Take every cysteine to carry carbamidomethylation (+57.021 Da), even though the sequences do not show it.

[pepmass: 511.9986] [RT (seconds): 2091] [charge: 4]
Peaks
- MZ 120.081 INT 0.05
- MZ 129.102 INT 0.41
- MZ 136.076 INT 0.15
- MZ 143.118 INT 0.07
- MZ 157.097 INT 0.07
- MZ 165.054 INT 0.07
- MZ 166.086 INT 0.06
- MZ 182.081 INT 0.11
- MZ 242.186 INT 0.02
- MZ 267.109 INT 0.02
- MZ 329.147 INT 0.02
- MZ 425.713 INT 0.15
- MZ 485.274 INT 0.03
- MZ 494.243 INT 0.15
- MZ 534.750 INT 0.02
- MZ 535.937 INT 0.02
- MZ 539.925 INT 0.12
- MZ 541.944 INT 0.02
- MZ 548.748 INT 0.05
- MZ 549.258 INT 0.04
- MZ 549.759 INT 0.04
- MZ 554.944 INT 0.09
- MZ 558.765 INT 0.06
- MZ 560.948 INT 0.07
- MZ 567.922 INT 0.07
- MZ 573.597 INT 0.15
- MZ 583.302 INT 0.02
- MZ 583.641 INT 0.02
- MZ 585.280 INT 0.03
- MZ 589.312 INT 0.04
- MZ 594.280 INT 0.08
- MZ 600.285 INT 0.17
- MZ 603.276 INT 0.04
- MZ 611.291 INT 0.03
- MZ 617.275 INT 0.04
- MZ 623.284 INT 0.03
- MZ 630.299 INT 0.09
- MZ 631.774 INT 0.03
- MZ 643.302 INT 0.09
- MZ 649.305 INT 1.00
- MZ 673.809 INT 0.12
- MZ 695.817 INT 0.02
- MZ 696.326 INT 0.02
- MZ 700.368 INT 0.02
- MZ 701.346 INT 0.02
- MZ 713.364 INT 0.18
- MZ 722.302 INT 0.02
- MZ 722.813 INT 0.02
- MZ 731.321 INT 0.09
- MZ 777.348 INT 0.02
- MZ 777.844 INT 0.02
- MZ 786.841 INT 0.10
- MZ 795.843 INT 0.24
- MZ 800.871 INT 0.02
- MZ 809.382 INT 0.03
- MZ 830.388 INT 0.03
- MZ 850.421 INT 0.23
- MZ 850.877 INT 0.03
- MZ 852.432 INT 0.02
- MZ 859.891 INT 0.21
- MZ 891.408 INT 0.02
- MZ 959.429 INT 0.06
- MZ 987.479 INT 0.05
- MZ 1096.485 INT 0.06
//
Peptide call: VGGIKEDTEEHHLRDYF
Certainty: firm
Other contenders: none close
Theoretical neutral mass: 2043.9650 Da
Error: +0.1 ppm
Bonds covered: 14 of 16
Order not fixed by the main ion series: L13-D15
Assigned peaks: 166.086 (y1) | 329.147 (y2) | 713.364 (y5) | 850.421 (y6) | 425.713 (y6^2) | 987.479 (y7) | 494.243 (y7^2) | 558.765 (y8^2) | 623.284 (y9^2) | 673.809 (y10^2) | 731.321 (y11^2) | 795.843 (y12^2) | 859.891 (y13^2) | 573.597 (y13^3) | 611.291 (y14^3) | 630.299 (y15^3) | 649.305 (y16^3) | 157.097 (b2) | 549.759 (y8-H2O^2) | 722.813 (y11-NH3^2) | 786.841 (y12-H2O^2) | 129.102 (a2) | 242.186 (int. IK) | 267.109 (int. EH) | 120.081 (F immonium) | 136.076 (Y immonium)

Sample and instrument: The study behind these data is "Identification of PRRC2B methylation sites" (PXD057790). The biological material was derived from Homo sapiens. Sample details: strain: HEK 293T; extract: chymotrypsin digest. Proteins were cut into peptides with chymotrypsin. Data were collected with HCD fragmentation on Q Exactive.